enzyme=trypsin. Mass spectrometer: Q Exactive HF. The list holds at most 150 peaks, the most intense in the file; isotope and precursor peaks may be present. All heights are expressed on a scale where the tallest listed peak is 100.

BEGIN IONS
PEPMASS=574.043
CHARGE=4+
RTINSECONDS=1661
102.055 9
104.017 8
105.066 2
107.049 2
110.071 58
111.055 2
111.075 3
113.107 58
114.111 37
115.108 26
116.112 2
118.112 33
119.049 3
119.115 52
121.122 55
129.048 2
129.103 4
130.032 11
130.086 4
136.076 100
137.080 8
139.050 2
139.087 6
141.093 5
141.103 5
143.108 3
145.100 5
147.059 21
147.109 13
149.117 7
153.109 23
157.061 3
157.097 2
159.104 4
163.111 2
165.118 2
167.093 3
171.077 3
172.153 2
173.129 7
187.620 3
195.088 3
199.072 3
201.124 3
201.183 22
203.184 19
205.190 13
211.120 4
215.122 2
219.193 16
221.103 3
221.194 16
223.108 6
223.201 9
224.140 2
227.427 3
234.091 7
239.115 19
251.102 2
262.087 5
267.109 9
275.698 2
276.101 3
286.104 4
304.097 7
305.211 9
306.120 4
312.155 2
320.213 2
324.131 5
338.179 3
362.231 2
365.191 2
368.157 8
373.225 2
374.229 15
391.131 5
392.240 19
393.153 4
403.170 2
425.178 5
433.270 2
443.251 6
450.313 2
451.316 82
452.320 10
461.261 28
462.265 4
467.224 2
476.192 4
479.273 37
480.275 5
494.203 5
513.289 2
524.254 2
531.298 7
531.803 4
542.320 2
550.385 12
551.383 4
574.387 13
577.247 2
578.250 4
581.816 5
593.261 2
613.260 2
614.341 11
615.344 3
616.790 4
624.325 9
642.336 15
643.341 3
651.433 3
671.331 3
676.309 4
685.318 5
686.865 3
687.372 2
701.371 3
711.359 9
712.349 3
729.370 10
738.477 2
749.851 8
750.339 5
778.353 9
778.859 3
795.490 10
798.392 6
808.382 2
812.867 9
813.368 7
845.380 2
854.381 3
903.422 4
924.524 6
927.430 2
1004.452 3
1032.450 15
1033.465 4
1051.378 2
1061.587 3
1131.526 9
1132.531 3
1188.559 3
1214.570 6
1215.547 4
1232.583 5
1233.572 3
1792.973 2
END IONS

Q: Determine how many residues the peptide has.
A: It contains 15 residues.

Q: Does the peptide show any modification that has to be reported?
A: Yes (an iTRAQ 8-plex tag on the N-terminus, propionamide on C5 and an iTRAQ 8-plex tag on K15).

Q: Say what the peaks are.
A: y1 = 451.316, y2 = 550.385, y2(2+) = 275.698, y3 = 651.433, y4 = 738.477, y5 = 795.490, y6 = 924.524, y7 = 1061.587, y7(2+) = 531.298, y8(2+) = 581.816, b1 = 392.240, b2 = 479.273, b3 = 642.336, b4 = 729.370, b5 = 903.422, b6 = 1032.450, b7 = 1131.526, b8 = 1232.583, b9(2+) = 685.318, b10(2+) = 749.851, b11(2+) = 778.353, y10-18(2+) = 686.865, b2-18 = 461.261, b3-18 = 624.325, b4-18 = 711.359, b8-18 = 1214.570, b9-18(2+) = 676.309, b12-18(2+) = 812.867, a3 = 614.341, a4 = 701.371, int. VT-28 = 173.129, int. VT = 201.124, int. TH-28 = 211.120, int. TH-18 = 221.103, int. SY-28 = 223.108, int. SC(pam)-28 = 234.091, int. TH = 239.115, int. SY = 251.102, int. SC(pam) = 262.087, int. HE = 267.109, int. C(pam)E-28 = 276.101, int. C(pam)E = 304.097, int. HEG-18 = 306.120, int. HEG = 324.131, int. VTH = 338.179, int. THE = 368.157, int. THEG = 425.178, int. EVTH = 467.224, immonium E = 102.055, immonium H = 110.071, immonium Y = 136.076, whole tag = 305.211, tag reporter = 113.107, tag reporter = 114.111, tag reporter = 115.108, tag reporter = 116.112, tag reporter = 118.112, tag reporter = 119.115, tag reporter = 121.122, immonium H iso1 = 111.075, immonium Y iso1 = 137.080, y1 iso1 = 452.320, b2-18 iso1 = 462.265, b2 iso1 = 480.275, y7(2+) iso1 = 531.803, y2 iso1 = 551.383, a3 iso1 = 615.344, b3 iso1 = 643.341, y10-18(2+) iso1 = 687.372, b11(2+) iso1 = 778.859, b12-18(2+) iso1 = 813.368, b7 iso1 = 1132.531

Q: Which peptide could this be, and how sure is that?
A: (itraq8)-SSYSC(pam)EVTHEGSTVK(itraq8) - 0.90

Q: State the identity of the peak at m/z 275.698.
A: The signal at m/z 275.698 is annotated y2(2+): the last 2 residues (VK), charge 2+.

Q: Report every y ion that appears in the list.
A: y1, y2, y3, y4, y5, y6, y7 and y8.

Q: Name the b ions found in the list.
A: b1, b2, b3, b4, b5, b6, b7, b8, b9, b10 and b11.